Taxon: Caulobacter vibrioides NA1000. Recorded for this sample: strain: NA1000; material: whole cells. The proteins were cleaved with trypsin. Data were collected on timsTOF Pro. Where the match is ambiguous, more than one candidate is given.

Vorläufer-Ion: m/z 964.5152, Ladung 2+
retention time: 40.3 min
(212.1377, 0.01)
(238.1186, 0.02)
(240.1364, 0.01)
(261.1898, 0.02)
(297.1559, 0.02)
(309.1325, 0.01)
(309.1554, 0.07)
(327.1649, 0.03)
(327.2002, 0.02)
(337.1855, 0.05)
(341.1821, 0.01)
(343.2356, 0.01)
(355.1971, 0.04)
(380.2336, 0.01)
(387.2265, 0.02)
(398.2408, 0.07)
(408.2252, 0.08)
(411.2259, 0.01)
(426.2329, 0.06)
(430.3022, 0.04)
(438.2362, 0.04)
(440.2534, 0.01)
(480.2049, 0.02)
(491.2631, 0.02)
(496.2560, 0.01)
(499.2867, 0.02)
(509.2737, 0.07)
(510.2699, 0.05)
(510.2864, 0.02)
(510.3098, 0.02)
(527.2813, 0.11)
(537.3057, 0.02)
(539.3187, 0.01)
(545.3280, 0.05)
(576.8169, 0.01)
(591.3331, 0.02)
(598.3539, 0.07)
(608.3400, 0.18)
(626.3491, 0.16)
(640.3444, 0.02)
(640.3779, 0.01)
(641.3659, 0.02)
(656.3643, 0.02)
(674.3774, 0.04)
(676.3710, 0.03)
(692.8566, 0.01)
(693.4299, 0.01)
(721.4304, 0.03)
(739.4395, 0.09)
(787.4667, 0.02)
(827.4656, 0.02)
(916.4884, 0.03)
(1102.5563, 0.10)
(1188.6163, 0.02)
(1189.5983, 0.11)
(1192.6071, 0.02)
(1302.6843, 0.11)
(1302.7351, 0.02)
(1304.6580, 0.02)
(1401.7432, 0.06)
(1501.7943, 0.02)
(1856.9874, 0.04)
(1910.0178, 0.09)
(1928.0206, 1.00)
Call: APASVTVISGQ[+0.9840]EIEDGLIK (fairly confident)
Modifications: deamidation on Q11 | Chemical formula: C84H142N20O31 | Mass error: +0.4 ppm | Bonds covered: 13 of 18 | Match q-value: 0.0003 | Source protein: TonB-dependent outer membrane channel HutA (hutA, A0A0H3CA06) | Taxon: Caulobacter vibrioides
Assigned peaks: {"430.3022": "y(4)", "545.3280": "y(5) +D", "674.3774": "y(6) +E", "787.4667": "y(7) +I", "916.4884": "y(8) +E", "1102.5563": "y(10) +GQ[+0.9840]", "1189.5983": "y(11) +S", "1302.6843": "y(12) +I", "1401.7432": "y(13) +V", "1856.9874": "y(18)", "240.1364": "b(3) +APA", "327.1649": "b(4) +S", "426.2329": "b(5) +V", "527.2813": "b(6) +T", "626.3491": "b(7) +V", "739.4395": "b(8) +I", "656.3643": "y(6)-H2O", "692.8566": "y(13)-NH3(2+)", "309.1554": "b(4)-H2O", "408.2252": "b(5)-H2O", "509.2737": "b(6)-H2O", "608.3400": "b(7)-H2O", "721.4304": "b(8)-H2O", "212.1377": "a(3)", "398.2408": "a(5)", "499.2867": "a(6)", "598.3539": "a(7)", "1928.0206": "prec", "355.1971": "internal PASV", "387.2265": "internal SVTV"}